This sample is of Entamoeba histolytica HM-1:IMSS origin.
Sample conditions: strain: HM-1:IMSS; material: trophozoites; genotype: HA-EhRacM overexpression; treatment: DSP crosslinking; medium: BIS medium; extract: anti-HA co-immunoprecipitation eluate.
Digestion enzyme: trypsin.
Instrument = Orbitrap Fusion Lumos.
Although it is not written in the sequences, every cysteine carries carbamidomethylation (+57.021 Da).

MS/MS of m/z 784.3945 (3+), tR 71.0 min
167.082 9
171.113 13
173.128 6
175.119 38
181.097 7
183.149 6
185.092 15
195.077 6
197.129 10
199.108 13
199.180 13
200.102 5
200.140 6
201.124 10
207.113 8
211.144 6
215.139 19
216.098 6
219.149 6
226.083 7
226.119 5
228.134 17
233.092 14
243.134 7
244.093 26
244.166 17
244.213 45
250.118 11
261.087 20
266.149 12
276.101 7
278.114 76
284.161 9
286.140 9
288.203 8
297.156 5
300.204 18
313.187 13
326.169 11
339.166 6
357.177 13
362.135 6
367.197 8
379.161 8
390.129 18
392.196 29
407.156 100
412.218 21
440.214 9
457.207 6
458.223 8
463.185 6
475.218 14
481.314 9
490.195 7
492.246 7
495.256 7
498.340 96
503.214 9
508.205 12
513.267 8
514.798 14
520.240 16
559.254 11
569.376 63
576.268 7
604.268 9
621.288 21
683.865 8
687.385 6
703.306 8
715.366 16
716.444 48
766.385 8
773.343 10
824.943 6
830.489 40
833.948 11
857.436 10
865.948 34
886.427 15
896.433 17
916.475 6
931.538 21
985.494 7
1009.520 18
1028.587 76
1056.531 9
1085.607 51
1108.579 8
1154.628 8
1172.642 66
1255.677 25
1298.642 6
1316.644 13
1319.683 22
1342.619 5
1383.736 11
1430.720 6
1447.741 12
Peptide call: YNEITPSVQM(ox)SGPTNFAPLIR
Probability: 99%
Alternatives: -
Calculated monoisotopic mass: 2350.1627 Da; Error: -0.5 ppm; Cleavages seen: 16 of 20; Protein match: Uncharacterized protein (EHI_137110, C4M5Y9); Position in protein: 139-159; Organism: Entamoeba histolytica; Measured neutral mass: 2350.162 Da
Ion assignments: 407.156 is b3; 498.340 is y4; 278.114 is b2; 1028.587 is y9; 1172.642 is y11; 569.376 is y5; 1085.607 is y10; 716.444 is y6; 830.489 is y7; 175.119 is y1; 865.948 is y16++; 244.093 is int(NE); 1255.677 is y12-CH4SO; 1319.683 is y12; 412.218 is int(PSVQ); 931.538 is y8; 621.288 is b5; 261.087 is b2-NH3; 215.139 is int(IT); 390.129 is b3-NH3; 228.134 is int(VQ); 715.366 is y13-H2O++; 520.240 is b4; 185.092 is int(PS); 886.427 is b8-H2O; 514.798 is y9++; 171.113 is int(TP-CO); 357.177 is int(NEI); 199.108 is int(TP); 266.149 is int(PSV-H2O); 1447.741 is y13; 1383.736 is y13-CH4SO; 559.254 is int(PSVQM(ox)); 833.948 is y16-CH4SO++; 250.118 is a2; 197.129 is int(IT-H2O); 857.436 is y16-NH3++; 284.161 is int(PSV); 503.214 is b4-NH3; 286.140 is int(TPS); 167.082 is int(PS-H2O); 481.314 is y4-NH3; 1154.628 is y11-H2O; 288.203 is y2; 458.223 is int(NEIT); 379.161 is a3; 243.134 is int(EI); 226.083 is int(NE-H2O); 276.101 is int(QM(ox)); 181.097 is int(TP-H2O); 492.246 is a4; 216.098 is int(TN); 200.140 is int(VQ-CO); 211.144 is int(PL); 1430.720 is y13-NH3; 183.149 is int(PL-CO); 916.475 is y17++; 339.166 is int(NEI-H2O)